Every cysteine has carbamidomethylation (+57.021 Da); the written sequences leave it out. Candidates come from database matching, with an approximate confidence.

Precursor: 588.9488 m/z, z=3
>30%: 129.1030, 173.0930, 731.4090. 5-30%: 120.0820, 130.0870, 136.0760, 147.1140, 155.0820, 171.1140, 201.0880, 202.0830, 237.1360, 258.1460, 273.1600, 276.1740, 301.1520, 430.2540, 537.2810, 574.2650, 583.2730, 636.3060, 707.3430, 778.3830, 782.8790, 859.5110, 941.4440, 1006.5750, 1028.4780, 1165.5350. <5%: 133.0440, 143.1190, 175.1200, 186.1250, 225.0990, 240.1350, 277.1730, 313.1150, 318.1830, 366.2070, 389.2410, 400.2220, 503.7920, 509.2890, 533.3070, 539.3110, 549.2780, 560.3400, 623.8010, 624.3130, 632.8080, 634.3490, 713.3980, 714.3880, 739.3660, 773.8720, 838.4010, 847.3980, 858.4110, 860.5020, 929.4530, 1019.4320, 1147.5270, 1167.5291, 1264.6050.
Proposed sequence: AESNVVHSYAASCIEK
Probability correct: 0.99
PTMs: only the fixed ones
Formula: C74H117N21O27S
Monoisotopic mass: 1763.8148 Da
Measured neutral mass: 1763.825 Da
Order taken from the database: N4-V5, I14-E15
Fragment ions: y1-H2O (129.1030) | y1-NH3 (130.0870) | immonium C(cam) (133.0440) | immonium Y (136.0760) | y1 (147.1140) | a2 (173.0930) | b2 (201.0880) | internal-SN (202.0830) | internal-HS (225.0990) | internal-VH (237.1360) | y2-H2O (258.1460) | internal-SNV (301.1520) | y3 (389.2410) | internal-SNVV (400.2220) | y4 (549.2780) | y10-H2O²⁺ (574.2650) | y10²⁺ (583.2730) | y11-H2O²⁺ (623.8010) | y11²⁺ (632.8080) | y5 (636.3060) | y6 (707.3430) | y13²⁺ (739.3660) | y14-H2O²⁺ (773.8720) | y7 (778.3830) | y14²⁺ (782.8790) | y15-H2O²⁺ (838.4010) | y15²⁺ (847.3980) | y8 (941.4440) | y9 (1028.4780) | y10-H2O (1147.5270) | y10 (1165.5350) | y11 (1264.6050)

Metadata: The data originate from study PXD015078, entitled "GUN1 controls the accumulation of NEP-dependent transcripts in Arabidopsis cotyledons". Origin (species): Arabidopsis thaliana. Soluble protein extracts from 6-day-old seedlings grown on plates with or without the plastid translation inhibitor lincomycin were analysed by DDA proteomics to find chloroplast transit peptide fragments. Wild type and gun1 mutants were compared; the runs here are wild type (Col-0) only. Recorded for this sample: strain: Col-0; genotype: wild type; material: seedlings (cotyledons); treatment: none (no lincomycin); time: 6 days after sowing; extract: soluble protein fraction. Proteins were proteolysed with trypsin. Analysis was carried out on Q Exactive.